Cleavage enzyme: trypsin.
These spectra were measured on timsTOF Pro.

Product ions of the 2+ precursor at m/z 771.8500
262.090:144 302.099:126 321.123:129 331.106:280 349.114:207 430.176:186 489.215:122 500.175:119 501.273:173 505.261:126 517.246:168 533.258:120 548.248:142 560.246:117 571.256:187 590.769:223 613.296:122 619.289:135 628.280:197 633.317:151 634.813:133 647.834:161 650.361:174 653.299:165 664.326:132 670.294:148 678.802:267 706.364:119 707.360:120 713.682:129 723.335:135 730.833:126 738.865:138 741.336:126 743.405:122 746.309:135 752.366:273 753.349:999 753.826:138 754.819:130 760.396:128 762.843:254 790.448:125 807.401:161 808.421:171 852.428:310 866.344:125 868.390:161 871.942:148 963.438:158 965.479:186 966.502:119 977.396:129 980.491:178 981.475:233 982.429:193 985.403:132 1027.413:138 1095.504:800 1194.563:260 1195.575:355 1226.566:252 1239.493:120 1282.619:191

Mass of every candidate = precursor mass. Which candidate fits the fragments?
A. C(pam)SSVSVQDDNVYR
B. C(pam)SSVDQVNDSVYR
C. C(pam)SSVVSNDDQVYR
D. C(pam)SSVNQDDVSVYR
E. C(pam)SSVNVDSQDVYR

Candidate B. Number of matched b and y ions: 5 for A, 8 for B, 5 for C, 6 for D and 6 for E.

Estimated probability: 0.99
Fragment ions: y6+ at 753.349 | y7+ at 852.428 | y8+ at 980.491 | y9+ at 1095.504 | y9++ at 548.248 | y10+ at 1194.563 | b2+ at 262.090 | b3+ at 349.114 | y8-NH3+ at 963.438 | b3-H2O+ at 331.106 | b4-H2O+ at 430.176 | a3+ at 321.123 | precursor-H2O++ at 762.843 | y10+ isotope at 1195.575